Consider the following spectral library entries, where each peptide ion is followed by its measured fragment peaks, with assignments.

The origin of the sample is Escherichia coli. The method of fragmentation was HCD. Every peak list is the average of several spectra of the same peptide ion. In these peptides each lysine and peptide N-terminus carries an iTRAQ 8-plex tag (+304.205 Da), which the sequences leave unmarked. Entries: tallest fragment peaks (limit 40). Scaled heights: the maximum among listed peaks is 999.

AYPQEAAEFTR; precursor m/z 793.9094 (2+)
-----
picco 110.073 int. 238
picco 136.077 int. 135 = Imm-Y
picco 139.088 int. 169
picco 141.094 int. 130
picco 141.104 int. 128
picco 143.101 int. 252
picco 145.101 int. 247
picco 145.111 int. 143
picco 147.110 int. 244
picco 149.118 int. 164
picco 161.112 int. 94
picco 163.112 int. 149
picco 165.119 int. 96
picco 166.103 int. 172
picco 175.120 int. 415 = y1
picco 201.185 int. 647
picco 203.185 int. 213
picco 205.192 int. 228
picco 219.195 int. 388
picco 221.196 int. 122
picco 223.202 int. 135
picco 226.120 int. 139
picco 259.095 int. 106
picco 304.230 int. 121
picco 305.211 int. 265 = whole tag
picco 323.223 int. 115
picco 348.254 int. 105 = a1
picco 355.164 int. 139 = int PQE
picco 376.250 int. 999 = b1
picco 418.297 int. 95
picco 423.239 int. 149 = y3
picco 426.203 int. 91 = int PQEA
picco 440.284 int. 124
picco 451.319 int. 193
picco 511.321 int. 240 = a2
picco 539.315 int. 330 = b2
picco 694.356 int. 173 = y6
picco 1048.515 int. 663 = y9
picco 1211.582 int. 288 = y10
picco 1282.620 int. 609
-----
Probability: 99%